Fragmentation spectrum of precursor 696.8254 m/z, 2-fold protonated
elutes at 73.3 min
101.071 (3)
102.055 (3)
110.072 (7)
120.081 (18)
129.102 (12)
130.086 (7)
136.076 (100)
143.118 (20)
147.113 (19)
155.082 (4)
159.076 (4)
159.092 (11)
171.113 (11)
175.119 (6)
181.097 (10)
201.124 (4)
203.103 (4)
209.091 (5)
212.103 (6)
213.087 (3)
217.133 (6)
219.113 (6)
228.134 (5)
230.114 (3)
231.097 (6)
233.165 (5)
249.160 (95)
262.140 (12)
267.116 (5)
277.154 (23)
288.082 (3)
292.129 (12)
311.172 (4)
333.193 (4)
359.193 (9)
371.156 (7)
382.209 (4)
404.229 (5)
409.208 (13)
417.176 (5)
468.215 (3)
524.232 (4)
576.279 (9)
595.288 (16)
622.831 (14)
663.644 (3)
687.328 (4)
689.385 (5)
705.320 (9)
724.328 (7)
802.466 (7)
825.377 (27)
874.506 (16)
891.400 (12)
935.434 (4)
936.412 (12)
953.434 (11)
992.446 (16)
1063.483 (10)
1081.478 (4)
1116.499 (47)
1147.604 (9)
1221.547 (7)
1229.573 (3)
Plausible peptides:
- YIYQTEWFDK, 99%
PTMs: none | Chemical formula: C68H89N13O19 | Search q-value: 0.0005 | Source protein: Copper oxidase (EHO51_20020, A0A3G8MDN6) | Residues the ladder does not order: none
Labelled peaks: imm(Q) 101.071 | imm(E) 102.055 | imm(F) 120.081 | y1-H2O 129.102 | y1-NH3 130.086 | imm(Y) 136.076 | y1 147.113 | imm(W) 159.092 | internal TE-CO 203.103 | internal QT-H2O 212.103 | internal TE-H2O 213.087 | internal QT 230.114 | internal TE 231.097 | a2 249.160 | y2 262.140 | b2 277.154 | internal YQ 292.129 | y3 409.208 | internal TEW 417.176 | y7-H2O++ 468.215 | y4 595.288 | y5 724.328 | y6 825.377 | y7-NH3 936.412 | y7 953.434 | y8 1116.499 | y9 1229.573
Likely co-fragmented peptide: GLGTATWEGDAWK, 2+, precursor 696.33. Ions: b2 171.113 | b3 228.134 | y2 333.193 | y3 404.229 | y5 576.279 | y6 705.320 | y7 891.400 | y8 992.446 | y9 1063.483 | y11 1221.547

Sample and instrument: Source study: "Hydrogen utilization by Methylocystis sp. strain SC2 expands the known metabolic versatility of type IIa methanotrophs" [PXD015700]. The biological source of the sample is Methylocystis hydrogenophila. Recorded for this sample: strain: SC2; material: cells. Protease for the digest: trypsin. The peptides were measured on Q Exactive.